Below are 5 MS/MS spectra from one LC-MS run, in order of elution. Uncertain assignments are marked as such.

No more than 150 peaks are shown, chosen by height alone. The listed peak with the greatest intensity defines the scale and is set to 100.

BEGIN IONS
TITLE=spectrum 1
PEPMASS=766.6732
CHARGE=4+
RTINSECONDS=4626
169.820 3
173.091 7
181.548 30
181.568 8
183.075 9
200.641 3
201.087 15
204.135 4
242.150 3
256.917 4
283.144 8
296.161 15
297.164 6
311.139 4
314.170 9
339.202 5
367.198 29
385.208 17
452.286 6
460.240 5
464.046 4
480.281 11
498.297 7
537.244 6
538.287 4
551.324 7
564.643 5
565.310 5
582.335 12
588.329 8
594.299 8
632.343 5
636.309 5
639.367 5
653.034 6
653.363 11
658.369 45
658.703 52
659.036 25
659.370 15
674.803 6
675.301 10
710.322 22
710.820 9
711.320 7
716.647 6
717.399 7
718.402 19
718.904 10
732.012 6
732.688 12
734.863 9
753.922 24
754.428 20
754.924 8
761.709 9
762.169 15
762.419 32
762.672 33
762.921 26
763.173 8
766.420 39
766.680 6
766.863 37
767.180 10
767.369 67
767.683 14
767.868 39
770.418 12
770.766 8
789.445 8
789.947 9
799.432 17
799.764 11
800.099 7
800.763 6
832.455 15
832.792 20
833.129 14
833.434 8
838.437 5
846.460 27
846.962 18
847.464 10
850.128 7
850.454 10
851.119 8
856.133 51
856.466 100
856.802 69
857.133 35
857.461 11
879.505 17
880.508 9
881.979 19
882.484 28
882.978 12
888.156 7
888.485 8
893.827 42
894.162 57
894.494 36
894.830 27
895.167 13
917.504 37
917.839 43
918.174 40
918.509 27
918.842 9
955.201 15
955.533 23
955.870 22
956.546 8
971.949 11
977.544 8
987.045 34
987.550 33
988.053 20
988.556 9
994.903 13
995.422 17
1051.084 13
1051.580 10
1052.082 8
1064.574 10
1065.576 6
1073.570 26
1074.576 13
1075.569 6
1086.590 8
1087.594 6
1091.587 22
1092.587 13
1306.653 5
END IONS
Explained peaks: 856.466 [b19-H2O²⁺], 894.162 [y27³⁺ isotope], 658.703 [y19³⁺ isotope], 856.133 [y26³⁺], 658.369 [y19³⁺], 917.839 [y28³⁺ isotope], 893.827 [y27³⁺], 918.174 [y28³⁺ 2nd isotope], 917.504 [y28³⁺], 894.494 [y27³⁺ 2nd isotope], 987.045 [y19²⁺], 987.550 [y19²⁺ isotope], 762.672 [precursor-NH3⁴⁺ isotope], 762.419 [precursor-NH3⁴⁺], 367.198 [b4-H2O], 882.484 [y17²⁺ isotope], 918.509 [y28³⁺ 3rd isotope], 846.460 [y16²⁺], 894.830 [y27³⁺ 3rd isotope], 1073.570 [b12-H2O], 762.921 [precursor-NH3⁴⁺ 2nd isotope], 659.036 [y19³⁺ 2nd isotope], 753.922 [y14²⁺], 955.533 [y29³⁺ isotope], 955.870 [y29³⁺ 2nd isotope], 1091.587 [b12], 832.792 [y25³⁺ isotope], 754.428 [y14²⁺ isotope], 988.053 [y19²⁺ 2nd isotope], 718.402 [y13²⁺], 881.979 [y17²⁺], 846.962 [y16²⁺ isotope], 799.432 [y24³⁺], 385.208 [b4], 296.161 [b3-H2O], 659.370 [y19³⁺ 3rd isotope], 955.201 [y29³⁺], 762.169 [precursor-H2O⁴⁺], 201.087 [b2], 832.455 [y25³⁺], 833.129 [y25³⁺ 2nd isotope], 1074.576 [b12-H2O isotope], 1092.587 [b12 isotope], 1051.084 [y21²⁺], 770.418 [y23³⁺], 882.978 [y17²⁺ 2nd isotope], 480.281 [b5-H2O], 799.764 [y24³⁺ isotope], 1051.580 [y21²⁺ isotope], 847.464 [y16²⁺ 2nd isotope], 718.904 [y13²⁺ isotope], 183.075 [b2-H2O], 314.170 [b3], 789.947 [y15²⁺ isotope], 988.556 [y19²⁺ 3rd isotope], 754.924 [y14²⁺ 2nd isotope], 763.173 [precursor-NH3⁴⁺ 3rd isotope], 977.544 [y9], 789.445 [y15²⁺], 1052.082 [y21²⁺ 2nd isotope], 588.329 [y17³⁺], 1086.590 [y22²⁺], 551.324 [b6-H2O], 173.091 [a2], 800.099 [y24³⁺ 2nd isotope], 498.297 [b5], 297.164 [b3-H2O isotope], 564.643 [y16³⁺], 339.202 [internal-GAPI]
Candidate: EALAIAVSHAGAPIANAATQTKPLH(+57.02)IGNAAK (0.35); EALAIAVSHAGAPIANAATQTKPLHIGNAAK(+57.02) (0.30)

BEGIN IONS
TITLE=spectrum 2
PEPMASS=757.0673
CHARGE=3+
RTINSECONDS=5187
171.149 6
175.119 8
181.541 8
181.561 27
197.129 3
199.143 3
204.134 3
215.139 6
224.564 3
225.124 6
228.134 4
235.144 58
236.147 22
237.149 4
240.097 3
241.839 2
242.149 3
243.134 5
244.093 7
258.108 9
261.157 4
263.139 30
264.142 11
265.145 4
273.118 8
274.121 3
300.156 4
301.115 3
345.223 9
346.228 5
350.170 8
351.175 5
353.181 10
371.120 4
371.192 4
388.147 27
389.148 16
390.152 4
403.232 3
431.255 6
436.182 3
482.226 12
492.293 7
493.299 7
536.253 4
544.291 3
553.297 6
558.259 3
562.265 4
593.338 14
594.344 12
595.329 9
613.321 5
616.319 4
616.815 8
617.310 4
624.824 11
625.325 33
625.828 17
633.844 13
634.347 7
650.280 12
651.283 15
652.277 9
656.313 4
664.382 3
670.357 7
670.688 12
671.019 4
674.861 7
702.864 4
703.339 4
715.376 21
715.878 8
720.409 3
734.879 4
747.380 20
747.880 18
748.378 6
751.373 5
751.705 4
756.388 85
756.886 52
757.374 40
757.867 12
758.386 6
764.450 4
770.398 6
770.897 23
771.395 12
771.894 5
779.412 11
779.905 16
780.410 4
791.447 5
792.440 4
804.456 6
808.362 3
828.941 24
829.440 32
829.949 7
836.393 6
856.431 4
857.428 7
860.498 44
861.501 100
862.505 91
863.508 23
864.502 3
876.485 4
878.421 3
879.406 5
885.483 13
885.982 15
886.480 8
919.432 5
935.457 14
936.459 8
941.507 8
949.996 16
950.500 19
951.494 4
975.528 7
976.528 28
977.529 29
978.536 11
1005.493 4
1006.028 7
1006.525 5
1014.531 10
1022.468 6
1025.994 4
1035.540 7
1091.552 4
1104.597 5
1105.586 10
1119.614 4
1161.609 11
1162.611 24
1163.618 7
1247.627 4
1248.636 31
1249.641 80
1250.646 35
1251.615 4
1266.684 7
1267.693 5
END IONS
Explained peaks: 1249.641 [y10-NH3], 1250.646 [y10-NH3 isotope], 625.325 [y10-NH3²⁺], 829.440 [y13²⁺ isotope], 828.941 [y13²⁺], 770.897 [y12-NH3²⁺], 715.376 [y11²⁺], 950.500 [y15²⁺ isotope], 625.828 [y10-NH3²⁺ isotope], 949.996 [y15²⁺], 885.982 [y14²⁺ isotope], 633.844 [y10²⁺], 885.483 [y14²⁺], 482.226 [b4-H2O], 771.395 [y12-NH3²⁺ isotope], 779.412 [y12²⁺], 353.181 [b3-H2O], 715.878 [y11²⁺ isotope], 941.507 [y7], 886.480 [y14²⁺ 2nd isotope], 634.347 [y10²⁺ isotope], 1266.684 [y10], 215.139 [a2], 770.398 [y12-H2O²⁺], 225.124 [b2-H2O], 804.456 [y6], 613.321 [b5], 243.134 [b2], 1267.693 [y10 isotope], 771.894 [y12-NH3²⁺ 2nd isotope], 876.485 [y14-H2O²⁺], 371.192 [b3], 1005.493 [b16²⁺], 204.134 [y3²⁺]
Candidate: ELQELVQYPVEHPDK(+57.02)FLK (0.45); ELQELVQYPVEHPD(+57.02)KFLK (0.20)

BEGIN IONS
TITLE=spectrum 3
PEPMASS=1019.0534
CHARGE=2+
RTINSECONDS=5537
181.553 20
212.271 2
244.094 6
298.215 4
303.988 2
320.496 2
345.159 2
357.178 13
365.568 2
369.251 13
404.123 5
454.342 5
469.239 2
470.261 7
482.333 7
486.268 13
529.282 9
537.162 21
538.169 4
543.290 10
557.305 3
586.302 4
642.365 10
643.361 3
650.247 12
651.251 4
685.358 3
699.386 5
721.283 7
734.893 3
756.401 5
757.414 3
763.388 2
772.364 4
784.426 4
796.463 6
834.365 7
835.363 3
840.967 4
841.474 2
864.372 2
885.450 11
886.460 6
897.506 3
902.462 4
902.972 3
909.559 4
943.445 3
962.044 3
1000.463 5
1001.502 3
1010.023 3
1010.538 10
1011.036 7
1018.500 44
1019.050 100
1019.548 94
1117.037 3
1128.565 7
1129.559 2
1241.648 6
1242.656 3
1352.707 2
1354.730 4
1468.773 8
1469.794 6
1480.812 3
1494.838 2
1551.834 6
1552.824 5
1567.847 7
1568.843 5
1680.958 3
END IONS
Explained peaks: 1019.050 [precursor²⁺], 1019.548 [precursor²⁺ isotope], 486.268 [y4], 357.178 [b3], 1010.538 [precursor-NH3²⁺], 1468.773 [y12], 470.261 [b4], 1567.847 [y13], 1011.036 [precursor-NH3²⁺ isotope], 1128.565 [y9], 244.094 [b2], 1241.648 [y10], 1551.834 [b13], 796.463 [b7], 1552.824 [b13 isotope], 1568.843 [y13 isotope], 840.967 [y14²⁺], 1354.730 [y11], 784.426 [y13²⁺], 943.445 [y8], 1480.812 [b12], 897.506 [y15²⁺], 685.358 [y6], 1242.656 [y10 isotope], 557.305 [y5], 734.893 [y12²⁺], 841.474 [y14²⁺ isotope], 1129.559 [y9 isotope], 469.239 [y4-NH3]
Candidate: DQLIVNLLK(+57.02)EEQAPQNK (0.45); DQLIVNLLKEE(+57.02)QAPQNK (0.15); DQLIVNLLKE(+57.02)EQAPQNK (0.15)

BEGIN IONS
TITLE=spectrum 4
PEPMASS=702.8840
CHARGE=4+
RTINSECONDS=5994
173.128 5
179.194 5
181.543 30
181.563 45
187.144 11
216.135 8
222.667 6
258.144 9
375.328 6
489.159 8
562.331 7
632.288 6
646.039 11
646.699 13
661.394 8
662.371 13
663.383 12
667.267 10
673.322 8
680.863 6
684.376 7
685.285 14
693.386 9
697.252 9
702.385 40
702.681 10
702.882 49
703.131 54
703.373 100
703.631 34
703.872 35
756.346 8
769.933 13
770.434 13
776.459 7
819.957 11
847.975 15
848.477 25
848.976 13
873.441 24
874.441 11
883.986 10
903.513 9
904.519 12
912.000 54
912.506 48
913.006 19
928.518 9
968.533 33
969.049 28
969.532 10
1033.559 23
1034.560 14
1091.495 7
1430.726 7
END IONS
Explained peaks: 703.131 [precursor⁴⁺ isotope], 912.000 [y18²⁺], 702.882 [precursor⁴⁺], 912.506 [y18²⁺ isotope], 968.533 [y19²⁺], 848.477 [y16²⁺ isotope], 873.441 [b8], 913.006 [y18²⁺ 2nd isotope], 847.975 [y16²⁺], 769.933 [y14²⁺], 848.976 [y16²⁺ 2nd isotope], 770.434 [y14²⁺ isotope], 874.441 [b8 isotope], 646.039 [y19³⁺], 903.513 [y18-NH3²⁺], 258.144 [internal-GVT], 756.346 [b7-H2O], 661.394 [y5], 673.322 [b6], 216.135 [b2]
Candidate: SKDDQVTVIGAGVTLHEALAAAESLK(+57.02)K (0.20); SKDDQVTVIGAGVTLHEALAAAE(+57.02)SLKK (0.10)

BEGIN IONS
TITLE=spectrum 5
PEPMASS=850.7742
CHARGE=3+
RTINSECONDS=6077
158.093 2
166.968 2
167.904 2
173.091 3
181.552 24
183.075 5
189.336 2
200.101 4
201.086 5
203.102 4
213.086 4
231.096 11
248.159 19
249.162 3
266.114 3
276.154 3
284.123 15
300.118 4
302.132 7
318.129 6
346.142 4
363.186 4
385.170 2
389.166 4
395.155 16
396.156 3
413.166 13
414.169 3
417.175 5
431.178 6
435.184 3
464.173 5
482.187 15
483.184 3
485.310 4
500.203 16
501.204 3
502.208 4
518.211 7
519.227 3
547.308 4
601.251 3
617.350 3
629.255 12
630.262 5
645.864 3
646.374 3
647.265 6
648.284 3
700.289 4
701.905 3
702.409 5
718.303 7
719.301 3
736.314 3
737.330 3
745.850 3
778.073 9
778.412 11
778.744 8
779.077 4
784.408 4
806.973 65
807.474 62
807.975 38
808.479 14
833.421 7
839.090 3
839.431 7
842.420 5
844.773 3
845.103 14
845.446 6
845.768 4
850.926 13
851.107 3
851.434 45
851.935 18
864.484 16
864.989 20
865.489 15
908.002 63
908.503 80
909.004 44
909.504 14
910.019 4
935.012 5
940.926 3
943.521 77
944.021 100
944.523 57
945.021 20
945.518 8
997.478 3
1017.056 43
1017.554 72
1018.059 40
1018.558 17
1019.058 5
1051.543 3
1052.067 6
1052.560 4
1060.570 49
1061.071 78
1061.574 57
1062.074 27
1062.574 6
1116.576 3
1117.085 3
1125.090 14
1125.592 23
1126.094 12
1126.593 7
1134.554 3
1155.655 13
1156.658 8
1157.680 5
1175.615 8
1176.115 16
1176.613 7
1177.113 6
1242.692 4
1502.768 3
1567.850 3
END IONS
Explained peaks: no assignments
Candidate: unknown

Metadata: This one is from Mus musculus. Conditions of this sample: strain: immortalized bone-marrow-derived macrophages (iBMDM); material: cells; genotype: wild type; treatment: Pam3CSK4 priming then transfected Kdo2-lipid A (double stimulation); time: 6 h priming then 24 h transfection. The digestion used trypsin. Note that the data were acquired on LTQ Orbitrap Elite with HCD fragmentation.